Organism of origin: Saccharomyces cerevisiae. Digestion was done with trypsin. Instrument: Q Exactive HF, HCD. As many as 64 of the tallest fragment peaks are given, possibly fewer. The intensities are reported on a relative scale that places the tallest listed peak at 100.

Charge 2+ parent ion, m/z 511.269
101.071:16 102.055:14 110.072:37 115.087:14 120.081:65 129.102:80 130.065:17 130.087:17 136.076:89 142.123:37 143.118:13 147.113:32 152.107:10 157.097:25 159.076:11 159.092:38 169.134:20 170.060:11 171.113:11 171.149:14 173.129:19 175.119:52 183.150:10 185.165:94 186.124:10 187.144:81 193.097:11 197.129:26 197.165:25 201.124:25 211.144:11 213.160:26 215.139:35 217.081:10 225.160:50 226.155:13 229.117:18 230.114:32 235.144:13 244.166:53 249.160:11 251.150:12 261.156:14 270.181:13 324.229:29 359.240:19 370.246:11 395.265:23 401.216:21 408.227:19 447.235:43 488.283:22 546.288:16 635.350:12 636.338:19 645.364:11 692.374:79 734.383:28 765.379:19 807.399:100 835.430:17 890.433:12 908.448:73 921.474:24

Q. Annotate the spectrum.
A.
- y1+, 175.119
- y3+, 359.240
- y4+, 488.283
- y5+, 635.350
- y6+, 692.374
- y7+, 807.399
- y8+, 908.448
- b2+, 215.139
- y8-H2O+, 890.433
- b2-H2O+, 197.129
- a2+, 187.144
- imm(E), 102.055
- imm(F), 120.081

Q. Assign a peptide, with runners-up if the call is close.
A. ITDGFEIAR [99%]

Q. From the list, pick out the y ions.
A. y1, y3, y4, y5, y6, y7 and y8.

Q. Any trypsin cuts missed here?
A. No missed cleavages.

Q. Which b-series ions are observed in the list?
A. b2.